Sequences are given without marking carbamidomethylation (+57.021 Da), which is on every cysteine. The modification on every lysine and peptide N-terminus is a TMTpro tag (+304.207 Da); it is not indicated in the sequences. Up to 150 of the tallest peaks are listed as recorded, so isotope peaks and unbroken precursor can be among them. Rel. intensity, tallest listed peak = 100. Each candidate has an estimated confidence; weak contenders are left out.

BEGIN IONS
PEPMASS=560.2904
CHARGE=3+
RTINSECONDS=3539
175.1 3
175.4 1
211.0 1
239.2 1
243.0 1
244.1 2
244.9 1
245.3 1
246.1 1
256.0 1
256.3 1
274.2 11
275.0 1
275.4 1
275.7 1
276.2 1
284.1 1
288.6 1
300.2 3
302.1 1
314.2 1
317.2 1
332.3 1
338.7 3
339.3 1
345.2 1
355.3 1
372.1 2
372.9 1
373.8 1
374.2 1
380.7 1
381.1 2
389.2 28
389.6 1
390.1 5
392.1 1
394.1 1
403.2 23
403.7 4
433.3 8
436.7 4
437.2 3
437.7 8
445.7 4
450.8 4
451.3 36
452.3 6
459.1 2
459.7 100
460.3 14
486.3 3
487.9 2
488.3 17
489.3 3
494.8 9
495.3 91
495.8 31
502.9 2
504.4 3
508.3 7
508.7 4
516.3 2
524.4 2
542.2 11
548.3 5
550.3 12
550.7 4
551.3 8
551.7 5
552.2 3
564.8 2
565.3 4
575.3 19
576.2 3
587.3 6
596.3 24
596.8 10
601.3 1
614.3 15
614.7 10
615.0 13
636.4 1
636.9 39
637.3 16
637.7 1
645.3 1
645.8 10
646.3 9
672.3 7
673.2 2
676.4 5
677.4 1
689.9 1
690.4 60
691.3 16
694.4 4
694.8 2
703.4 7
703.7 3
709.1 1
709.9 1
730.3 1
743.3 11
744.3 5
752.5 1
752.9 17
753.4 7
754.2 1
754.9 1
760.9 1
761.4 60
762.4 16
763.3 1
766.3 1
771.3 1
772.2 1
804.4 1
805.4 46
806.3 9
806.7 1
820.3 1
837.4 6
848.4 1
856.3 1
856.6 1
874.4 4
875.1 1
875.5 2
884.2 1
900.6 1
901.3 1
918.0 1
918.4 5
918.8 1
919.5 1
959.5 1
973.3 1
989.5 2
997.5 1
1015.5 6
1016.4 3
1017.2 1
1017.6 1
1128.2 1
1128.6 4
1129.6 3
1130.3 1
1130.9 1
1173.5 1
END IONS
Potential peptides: {"QAGDELADSVDVR": 0.99}
Modifications: only the fixed ones
Formula: C63[13C]7H116N18[15N]2O27
Precursor error: -0.0 ppm
Bond coverage: 11 of 12
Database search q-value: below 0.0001
Observed mass: 1677.849 Da
Residues whose order the peaks leave open: G3-D4
Interpreted peaks:
b6^2: 459.7
b7^2: 495.3
y6: 690.4
y7: 761.4
b5: 805.4
b10-18^2: 636.9
y3: 389.2
b9^2: 596.3
b5^2: 403.2
y5: 575.3
y4: 488.3
b12^2: 752.9
y6 M+1: 691.3
y7 M+1: 762.4
y7-18: 743.3
y2: 274.2
b10^2: 645.8
b5 M+1: 806.3
b1: 433.3
y8^2: 437.7
b11^2: 703.4
b9-18^2: 587.3
b4: 676.4
b6: 918.4
y8: 874.4
y1: 175.1
b2: 504.4
y5 M+1: 576.2
y4 M+1: 489.3
b4 M+1: 677.4

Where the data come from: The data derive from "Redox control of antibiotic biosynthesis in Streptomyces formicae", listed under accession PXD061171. The sample originates from Streptomyces formicae. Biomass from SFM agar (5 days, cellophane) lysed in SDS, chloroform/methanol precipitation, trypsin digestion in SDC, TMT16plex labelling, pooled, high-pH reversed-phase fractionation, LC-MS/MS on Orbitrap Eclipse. Digestion of the proteins employed trypsin. Precursors were fragmented using CID; instrument: Orbitrap Eclipse. Fragments were measured at unit resolution, so match them within 0.5 m/z.